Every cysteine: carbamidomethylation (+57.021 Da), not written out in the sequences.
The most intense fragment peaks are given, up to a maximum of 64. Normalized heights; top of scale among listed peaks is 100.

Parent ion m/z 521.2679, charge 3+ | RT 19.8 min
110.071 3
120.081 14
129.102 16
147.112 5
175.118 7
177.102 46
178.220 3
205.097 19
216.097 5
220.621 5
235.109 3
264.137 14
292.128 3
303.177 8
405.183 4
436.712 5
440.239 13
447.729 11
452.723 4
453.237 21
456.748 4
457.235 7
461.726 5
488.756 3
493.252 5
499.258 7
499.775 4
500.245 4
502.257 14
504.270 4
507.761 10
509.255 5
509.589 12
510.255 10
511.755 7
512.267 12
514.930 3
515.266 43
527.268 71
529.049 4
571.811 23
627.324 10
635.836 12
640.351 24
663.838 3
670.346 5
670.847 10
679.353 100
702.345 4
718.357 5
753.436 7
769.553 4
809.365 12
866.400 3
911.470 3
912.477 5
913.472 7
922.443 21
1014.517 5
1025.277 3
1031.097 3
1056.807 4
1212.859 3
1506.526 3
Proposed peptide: GFSQKTCLISHQR
Probability correct: 99%
Calculated mass: 1560.7831 Da
Error: -0.8 ppm
Share of listed intensity explained: 77%
Order not fixed by the main ion series: none
Ions assigned: 110.071 (immonium H) | 120.081 (immonium F) | 175.118 (y1) | 177.102 (a2) | 205.097 (b2) | 216.097 (internal-SQ) | 220.621 (y3++) | 235.109 (internal-FS) | 264.137 (y4++) | 292.128 (b3) | 303.177 (y2) | 405.183 (b7++) | 440.239 (y3) | 452.723 (b8-H2O++) | 453.237 (y11+++) | 457.235 (y7++) | 461.726 (b8++) | 502.257 (y12+++) | 507.761 (y8++) | 509.255 (y4-H2O) | 515.266 (precursor-H2O+++) | 527.268 (y4) | 571.811 (y9++) | 627.324 (y10-NH3++) | 635.836 (y10++) | 640.351 (y5) | 670.346 (y11-H2O++) | 670.847 (y11-NH3++) | 679.353 (y11++) | 753.436 (y6) | 809.365 (b7) | 913.472 (y7) | 922.443 (b8) | 1014.517 (y8)

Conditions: Recorded for this sample: run type: standard. MS/MS fragmentation: HCD. No biological sample was used; the peptides were synthesised.